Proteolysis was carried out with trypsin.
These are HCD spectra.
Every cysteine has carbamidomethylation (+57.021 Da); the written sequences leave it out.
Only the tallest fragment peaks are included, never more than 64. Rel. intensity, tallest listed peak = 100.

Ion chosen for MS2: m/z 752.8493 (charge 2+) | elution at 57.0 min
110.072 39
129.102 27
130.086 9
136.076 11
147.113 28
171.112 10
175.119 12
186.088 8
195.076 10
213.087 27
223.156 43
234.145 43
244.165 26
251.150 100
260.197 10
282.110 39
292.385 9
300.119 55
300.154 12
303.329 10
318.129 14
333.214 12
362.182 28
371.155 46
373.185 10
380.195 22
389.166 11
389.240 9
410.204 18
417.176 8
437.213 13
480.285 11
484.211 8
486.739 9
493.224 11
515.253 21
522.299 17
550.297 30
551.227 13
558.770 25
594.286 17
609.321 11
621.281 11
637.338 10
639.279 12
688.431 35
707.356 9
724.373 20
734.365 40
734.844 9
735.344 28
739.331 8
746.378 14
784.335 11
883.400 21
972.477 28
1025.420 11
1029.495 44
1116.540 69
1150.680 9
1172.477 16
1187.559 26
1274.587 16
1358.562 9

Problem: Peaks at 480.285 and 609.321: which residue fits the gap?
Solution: The gap amounts to 129.036; the matching residue is glutamate (E) at residue mass 129.043.

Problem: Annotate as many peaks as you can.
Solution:
147.113 → y1
234.145 → y2
333.214 → y3
480.285 → y4
609.321 → y5
746.378 → y6
972.477 → y8
486.739 → y8^2
1029.495 → y9
515.253 → y9^2
1116.540 → y10
558.770 → y10^2
1187.559 → y11
594.286 → y11^2
1274.587 → y12
318.129 → b3
389.166 → b4
1025.420 → b10
1172.477 → b11
1358.562 → b13
129.102 → y1-H2O
130.086 → y1-NH3
213.087 → b2-H2O
300.119 → b3-H2O
371.155 → b4-H2O
110.072 → imm H

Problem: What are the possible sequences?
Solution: [Acetyl]-STSASGPEHEFVSK (prob. 0.99)

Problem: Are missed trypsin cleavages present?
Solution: No missed sites.

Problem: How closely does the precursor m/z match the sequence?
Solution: Expected m/z 752.8494; deviation -0.1 ppm.

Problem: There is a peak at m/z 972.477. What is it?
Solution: m/z 972.477 represents y8, namely the last 8 residues (PEHEFVSK), charge 1+.